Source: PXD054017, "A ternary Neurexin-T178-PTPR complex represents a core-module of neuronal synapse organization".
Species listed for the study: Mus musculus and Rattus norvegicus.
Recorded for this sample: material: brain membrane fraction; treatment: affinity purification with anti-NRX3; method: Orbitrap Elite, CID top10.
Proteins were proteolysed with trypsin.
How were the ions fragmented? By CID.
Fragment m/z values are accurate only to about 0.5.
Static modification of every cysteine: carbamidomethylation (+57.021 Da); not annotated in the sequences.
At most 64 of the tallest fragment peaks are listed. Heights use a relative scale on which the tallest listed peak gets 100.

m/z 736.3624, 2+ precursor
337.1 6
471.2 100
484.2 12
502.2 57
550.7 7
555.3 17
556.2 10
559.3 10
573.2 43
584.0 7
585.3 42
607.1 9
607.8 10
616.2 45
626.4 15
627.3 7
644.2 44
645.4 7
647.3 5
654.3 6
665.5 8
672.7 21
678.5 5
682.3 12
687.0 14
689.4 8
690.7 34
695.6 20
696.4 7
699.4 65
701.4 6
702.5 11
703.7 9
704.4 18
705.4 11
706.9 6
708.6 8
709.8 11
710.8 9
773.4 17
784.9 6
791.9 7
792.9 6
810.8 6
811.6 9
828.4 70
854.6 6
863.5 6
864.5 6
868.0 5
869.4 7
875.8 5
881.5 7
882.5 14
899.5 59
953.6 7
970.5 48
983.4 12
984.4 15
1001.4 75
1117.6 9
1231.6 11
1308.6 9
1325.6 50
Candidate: [Formyl]-VLNM[Oxidation]AAENNPNIK - 80%; else something else - 20%
Peaks accounted for: 337.1 is b3-H2O, 471.2 is y4, 484.2 is b4-H2O, 502.2 is b4, 555.3 is b5-H2O, 559.3 is y10(2+), 573.2 is b5, 585.3 is y5, 616.2 is y11(2+), 644.2 is b6, 645.4 is b6+i, 682.3 is y6-NH3, 699.4 is y6, 773.4 is b7, 828.4 is y7, 869.4 is b8-H2O, 881.5 is y8-H2O, 882.5 is y8-NH3, 899.5 is y8, 970.5 is y9, 983.4 is b9-H2O, 984.4 is b9-NH3, 1001.4 is b9, 1117.6 is y10, 1231.6 is y11, 1308.6 is b12-NH3, 1325.6 is b12